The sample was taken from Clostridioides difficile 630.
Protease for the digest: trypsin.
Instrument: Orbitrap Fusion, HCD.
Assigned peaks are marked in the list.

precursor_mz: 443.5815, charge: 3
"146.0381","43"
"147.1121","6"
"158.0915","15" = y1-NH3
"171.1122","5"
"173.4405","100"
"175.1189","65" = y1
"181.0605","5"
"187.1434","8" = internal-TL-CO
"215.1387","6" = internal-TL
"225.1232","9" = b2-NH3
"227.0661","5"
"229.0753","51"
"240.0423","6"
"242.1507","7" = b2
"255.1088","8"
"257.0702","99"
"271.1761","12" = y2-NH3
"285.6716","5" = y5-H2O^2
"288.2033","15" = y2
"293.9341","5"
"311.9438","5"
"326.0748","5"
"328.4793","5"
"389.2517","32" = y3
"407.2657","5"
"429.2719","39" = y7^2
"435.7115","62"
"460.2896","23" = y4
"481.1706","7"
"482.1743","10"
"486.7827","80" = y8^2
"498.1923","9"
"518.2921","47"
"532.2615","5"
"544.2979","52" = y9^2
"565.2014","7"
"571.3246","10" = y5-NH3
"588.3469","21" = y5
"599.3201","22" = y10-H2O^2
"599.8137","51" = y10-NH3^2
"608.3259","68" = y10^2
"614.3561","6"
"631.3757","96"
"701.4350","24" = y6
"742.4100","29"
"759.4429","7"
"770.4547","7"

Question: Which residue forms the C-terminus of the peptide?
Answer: Arginine, R.

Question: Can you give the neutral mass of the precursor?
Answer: The m/z less the proton mass (1.00728), all multiplied by 3, is 1327.723 Da.

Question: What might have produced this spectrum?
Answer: IQDDRLQATLR - 99%

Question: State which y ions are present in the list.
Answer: y1, y2, y3, y4, y5, y6, y7, y8, y9 and y10.

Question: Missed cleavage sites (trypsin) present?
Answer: 1 found, after R5.

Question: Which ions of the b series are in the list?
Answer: b2.

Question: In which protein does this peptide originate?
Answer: MrfA-like Zn-binding domain-containing protein (CD630_31500, Q184Z0), residues 48 to 58.